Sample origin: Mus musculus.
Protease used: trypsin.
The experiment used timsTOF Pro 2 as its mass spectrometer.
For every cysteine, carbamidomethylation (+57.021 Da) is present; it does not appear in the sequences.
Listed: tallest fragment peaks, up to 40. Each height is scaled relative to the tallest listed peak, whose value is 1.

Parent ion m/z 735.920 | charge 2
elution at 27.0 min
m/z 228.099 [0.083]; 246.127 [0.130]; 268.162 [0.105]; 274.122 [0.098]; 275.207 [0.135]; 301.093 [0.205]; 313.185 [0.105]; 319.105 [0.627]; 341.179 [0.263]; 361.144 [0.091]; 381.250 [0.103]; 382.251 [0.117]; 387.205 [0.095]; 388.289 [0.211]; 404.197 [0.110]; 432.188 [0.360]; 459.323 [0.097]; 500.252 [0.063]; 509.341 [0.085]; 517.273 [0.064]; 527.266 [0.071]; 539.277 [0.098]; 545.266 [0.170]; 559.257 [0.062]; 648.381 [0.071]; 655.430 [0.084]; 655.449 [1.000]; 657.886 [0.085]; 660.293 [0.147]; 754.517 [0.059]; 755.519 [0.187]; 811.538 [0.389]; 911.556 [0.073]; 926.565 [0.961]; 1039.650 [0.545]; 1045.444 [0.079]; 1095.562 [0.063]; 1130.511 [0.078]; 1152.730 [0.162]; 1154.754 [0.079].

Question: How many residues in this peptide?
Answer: 14 residues in total.

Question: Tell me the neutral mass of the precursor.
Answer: 1469.825 Da, found by subtracting 1.00728 from the m/z and multiplying the difference by 2.

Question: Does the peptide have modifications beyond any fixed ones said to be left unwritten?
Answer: None.

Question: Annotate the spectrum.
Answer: 275.207 y2; 388.289 y3; 459.323 y4; 655.449 y6; 754.517 y7; 811.538 y8; 926.565 y9; 1039.650 y10; 1152.730 y11; 319.105 b3; 432.188 b4; 545.266 b5; 660.293 b6; 648.381 y12-NH3^2; 301.093 b3-H2O; 527.266 b5-H2O; 404.197 a4; 246.127 internal-CL-CO; 268.162 internal-PVA; 274.122 internal-CL; 381.250 internal-PVAL; 387.205 internal-CLL; 509.341 internal-PVALK

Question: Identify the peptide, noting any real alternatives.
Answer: ASCLLDGVPVALKK
Estimated probability: 0.99

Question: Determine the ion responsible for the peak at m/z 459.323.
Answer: The annotation at m/z 459.323 is y4, which stands for the last 4 residues (ALKK), charge 1+.

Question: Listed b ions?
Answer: b3, b4, b5 and b6.

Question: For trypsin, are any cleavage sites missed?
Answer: The enzyme failed to cut after K13, giving a count of 1.

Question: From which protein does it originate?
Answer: Serine/threonine-protein kinase Nek7 (Nek7, Q9ES74), residues 51 to 64; the same sequence is also encoded elsewhere (other genes: 1).